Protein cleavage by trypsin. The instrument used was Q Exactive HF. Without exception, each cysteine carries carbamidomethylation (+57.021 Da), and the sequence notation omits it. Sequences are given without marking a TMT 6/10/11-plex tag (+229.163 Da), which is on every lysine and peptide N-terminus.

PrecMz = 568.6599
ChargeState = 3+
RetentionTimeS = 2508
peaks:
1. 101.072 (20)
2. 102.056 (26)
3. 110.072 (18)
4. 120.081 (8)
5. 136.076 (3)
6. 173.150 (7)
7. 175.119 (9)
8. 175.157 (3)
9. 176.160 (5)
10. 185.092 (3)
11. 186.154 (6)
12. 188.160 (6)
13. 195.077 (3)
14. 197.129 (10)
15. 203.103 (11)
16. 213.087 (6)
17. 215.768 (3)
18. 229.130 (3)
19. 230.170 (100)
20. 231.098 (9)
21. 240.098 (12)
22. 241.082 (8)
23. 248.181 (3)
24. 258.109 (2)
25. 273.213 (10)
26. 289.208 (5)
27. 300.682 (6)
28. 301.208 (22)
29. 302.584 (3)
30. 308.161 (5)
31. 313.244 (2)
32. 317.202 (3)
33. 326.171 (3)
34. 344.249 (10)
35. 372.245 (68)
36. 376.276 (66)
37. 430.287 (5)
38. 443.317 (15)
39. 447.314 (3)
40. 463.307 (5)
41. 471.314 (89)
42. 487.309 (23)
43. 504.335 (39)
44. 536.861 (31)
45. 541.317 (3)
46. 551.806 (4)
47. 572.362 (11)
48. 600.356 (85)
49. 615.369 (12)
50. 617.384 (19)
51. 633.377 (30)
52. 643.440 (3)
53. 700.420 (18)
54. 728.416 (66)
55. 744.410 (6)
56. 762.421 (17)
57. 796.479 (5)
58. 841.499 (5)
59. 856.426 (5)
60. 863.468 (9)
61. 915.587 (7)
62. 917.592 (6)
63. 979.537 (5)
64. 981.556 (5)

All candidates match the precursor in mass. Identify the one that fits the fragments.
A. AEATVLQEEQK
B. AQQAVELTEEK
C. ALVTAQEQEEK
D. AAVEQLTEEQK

Answer: D

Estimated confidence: high
Fragment annotation:
| m/z | ion |
|---|---|
| 101.072 | imm. Q |
| 102.056 | imm. E |
| 203.103 | int. TE-CO |
| 213.087 | int. TE-H2O |
| 230.170 | tag ion |
| 231.098 | int. TE |
| 240.098 | int. EQ-H2O |
| 258.109 | int. EQ |
| 273.213 | a1 |
| 301.208 | b1 |
| 344.249 | a2 |
| 372.245 | b2 |
| 376.276 | y1 |
| 443.317 | a3 |
| 471.314 | b3 |
| 487.309 | y2-NH3 |
| 504.335 | y2 |
| 572.362 | a4 |
| 600.356 | b4 |
| 615.369 | y3-H2O |
| 633.377 | y3 |
| 700.420 | a5 |
| 728.416 | b5 |
| 744.410 | y4-H2O |
| 762.421 | y4 |
| 841.499 | b6 |
| 863.468 | y5 |